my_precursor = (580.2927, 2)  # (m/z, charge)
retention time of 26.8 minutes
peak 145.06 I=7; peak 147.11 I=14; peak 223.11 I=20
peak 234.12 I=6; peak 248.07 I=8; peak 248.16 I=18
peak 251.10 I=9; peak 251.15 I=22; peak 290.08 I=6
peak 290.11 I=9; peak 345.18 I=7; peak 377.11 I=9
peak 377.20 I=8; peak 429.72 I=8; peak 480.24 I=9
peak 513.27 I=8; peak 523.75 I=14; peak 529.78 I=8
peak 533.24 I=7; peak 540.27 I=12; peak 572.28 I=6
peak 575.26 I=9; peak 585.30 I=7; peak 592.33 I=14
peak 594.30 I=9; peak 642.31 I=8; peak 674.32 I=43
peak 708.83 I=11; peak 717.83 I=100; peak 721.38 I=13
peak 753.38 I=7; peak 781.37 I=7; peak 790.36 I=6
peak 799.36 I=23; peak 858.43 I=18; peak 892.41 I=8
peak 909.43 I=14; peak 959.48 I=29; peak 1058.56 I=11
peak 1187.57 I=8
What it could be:
- LHQMTDLSSK: 0.90
Modified residues: none | Formula: C48H82N14O17S | Monoisotopic mass: 1158.5703 Da | Explained intensity: 14% | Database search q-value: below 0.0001 | Source protein: Heat shock 70 kDa protein 12A (HSPA12A, A0AAA9RXG1) | Location: 268-277 | Organism: Bos taurus | Measured neutral mass: 1158.571 Da
Annotation:
y(1)	147.11
y(7)	781.37
y(8)	909.43
y(9)++	523.75
b(2)	251.15
y(8)-NH3	892.41
Likely interfering peptide: GSYSC[Carbamidomethyl]EVTHEGSTVTK/3 at m/z 581.26, with b(2) 145.06, y(2) 248.16, y(6) 592.33, y(7) 721.38, y(8) 858.43, y(9) 959.48

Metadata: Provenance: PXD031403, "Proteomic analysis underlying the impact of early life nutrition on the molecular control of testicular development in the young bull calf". This one is from Bos taurus. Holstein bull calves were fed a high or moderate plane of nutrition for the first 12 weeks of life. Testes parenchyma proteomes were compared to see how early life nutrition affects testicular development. The sample: material: testes parenchyma. Proteolysis was carried out with trypsin. Acquisition details: instrument Q Exactive, fragmentation HCD.